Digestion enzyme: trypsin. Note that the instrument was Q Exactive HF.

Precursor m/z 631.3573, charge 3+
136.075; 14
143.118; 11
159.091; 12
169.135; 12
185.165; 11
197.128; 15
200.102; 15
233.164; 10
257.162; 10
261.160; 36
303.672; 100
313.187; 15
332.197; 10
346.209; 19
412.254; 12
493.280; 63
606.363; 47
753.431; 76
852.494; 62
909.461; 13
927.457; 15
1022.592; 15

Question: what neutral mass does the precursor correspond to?
1891.050 Da, the result of (m/z minus 1.00728) times 3.

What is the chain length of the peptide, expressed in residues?
The peptide is 17 residues long.

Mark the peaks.
mz,ion
200.102,internal AQ
233.164,internal FL-CO
257.162,y2-H2O
261.160,internal FL
313.187,b3
332.197,internal LFA
346.209,y3
412.254,b4
493.280,y4
606.363,y5
753.431,y6
852.494,y7
909.461,b9-H2O
1022.592,y9

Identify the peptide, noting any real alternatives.
- LAQVLDETGIVFLFAQK - 0.99